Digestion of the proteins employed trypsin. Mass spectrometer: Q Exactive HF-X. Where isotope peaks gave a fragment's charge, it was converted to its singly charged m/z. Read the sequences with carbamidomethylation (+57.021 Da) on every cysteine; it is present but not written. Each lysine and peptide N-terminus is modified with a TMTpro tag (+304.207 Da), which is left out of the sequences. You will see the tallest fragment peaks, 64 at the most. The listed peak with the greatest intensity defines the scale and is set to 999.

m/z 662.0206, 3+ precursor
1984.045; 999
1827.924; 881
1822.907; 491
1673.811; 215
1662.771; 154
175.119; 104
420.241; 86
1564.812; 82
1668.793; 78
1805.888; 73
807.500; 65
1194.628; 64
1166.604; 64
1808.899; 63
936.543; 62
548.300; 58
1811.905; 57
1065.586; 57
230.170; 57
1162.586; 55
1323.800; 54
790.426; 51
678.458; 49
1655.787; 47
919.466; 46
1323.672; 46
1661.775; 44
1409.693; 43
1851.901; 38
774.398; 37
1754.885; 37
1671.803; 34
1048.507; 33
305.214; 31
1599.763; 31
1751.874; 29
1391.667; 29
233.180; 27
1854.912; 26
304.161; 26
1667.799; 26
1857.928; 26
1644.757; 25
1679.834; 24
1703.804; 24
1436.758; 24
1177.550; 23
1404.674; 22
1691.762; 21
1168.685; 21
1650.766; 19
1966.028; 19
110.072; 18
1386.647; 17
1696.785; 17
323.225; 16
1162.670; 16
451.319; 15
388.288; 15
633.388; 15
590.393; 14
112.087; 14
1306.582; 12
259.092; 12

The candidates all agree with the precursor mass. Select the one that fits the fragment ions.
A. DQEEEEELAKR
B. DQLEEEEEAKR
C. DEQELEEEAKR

Choice B, DQLEEEEEAKR.

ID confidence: near certain
Labelled peaks: {"175.119": "y1", "678.458": "y3", "807.500": "y4", "936.543": "y5", "1065.586": "y6", "1194.628": "y7", "1323.672": "y8", "1436.758": "y9", "1564.812": "y10", "420.241": "b1", "548.300": "b2", "790.426": "b4", "919.466": "b5", "1048.507": "b6", "1177.550": "b7", "590.393": "y2-NH3", "774.398": "y10-NH3^2+", "633.388": "a3", "1984.045": "precursor", "112.087": "imm(R-NH3)", "305.214": "intact tag"}